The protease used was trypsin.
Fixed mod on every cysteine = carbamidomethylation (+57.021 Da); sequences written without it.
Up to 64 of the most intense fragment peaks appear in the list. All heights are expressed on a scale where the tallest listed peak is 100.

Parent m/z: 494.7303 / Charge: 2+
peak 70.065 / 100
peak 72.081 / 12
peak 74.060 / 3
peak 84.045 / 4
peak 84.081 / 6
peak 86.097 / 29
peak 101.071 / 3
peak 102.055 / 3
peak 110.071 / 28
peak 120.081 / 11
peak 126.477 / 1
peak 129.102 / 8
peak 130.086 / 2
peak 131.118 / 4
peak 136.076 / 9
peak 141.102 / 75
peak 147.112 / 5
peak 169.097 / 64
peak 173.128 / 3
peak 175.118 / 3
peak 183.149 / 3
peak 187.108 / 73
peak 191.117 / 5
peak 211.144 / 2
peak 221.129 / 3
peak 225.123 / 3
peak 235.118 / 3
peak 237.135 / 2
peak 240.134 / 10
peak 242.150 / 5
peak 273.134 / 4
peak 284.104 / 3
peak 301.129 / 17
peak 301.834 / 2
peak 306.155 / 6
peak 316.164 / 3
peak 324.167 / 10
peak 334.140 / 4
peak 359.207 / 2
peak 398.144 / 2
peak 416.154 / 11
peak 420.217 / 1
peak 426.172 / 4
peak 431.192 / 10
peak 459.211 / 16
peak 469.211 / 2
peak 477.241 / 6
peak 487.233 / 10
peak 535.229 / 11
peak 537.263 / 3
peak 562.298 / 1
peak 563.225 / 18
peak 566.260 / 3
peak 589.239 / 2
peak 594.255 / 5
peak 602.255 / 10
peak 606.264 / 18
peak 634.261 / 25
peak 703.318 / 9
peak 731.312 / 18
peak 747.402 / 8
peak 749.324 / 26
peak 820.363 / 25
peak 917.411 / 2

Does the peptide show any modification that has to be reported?
No, nothing to report.

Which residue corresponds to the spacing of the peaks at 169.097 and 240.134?
The gap equals 71.037 and corresponds to alanine (A), which has a residue mass of 71.037.

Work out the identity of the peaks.
- 187.108: y2
- 324.167: y3
- 487.233: y4
- 602.255: y5
- 749.324: y6
- 820.363: y7
- 917.411: y8
- 459.211: y8^2
- 169.097: b2
- 240.134: b3
- 306.155: y3-18
- 731.312: y6-18
- 141.102: a2
- 235.118: internal HP
- 273.134: internal YH-28
- 301.129: internal YH
- 316.164: internal PAF
- 334.140: internal AFD
- 416.154: internal DYH
- 431.192: internal PAFD
- 563.225: internal FDYH
- 594.255: internal PAFDY
- 70.065: immonium P
- 110.071: immonium H
- 120.081: immonium F
- 136.076: immonium Y

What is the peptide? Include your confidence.
#1 APAFDYHPA	99%

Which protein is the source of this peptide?
Amine oxidase (SMACR_00731, A0A8S9A3S4), residues 204 to 212.

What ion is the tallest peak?
Identity of m/z 70.065: immonium P - the immonium ion of proline.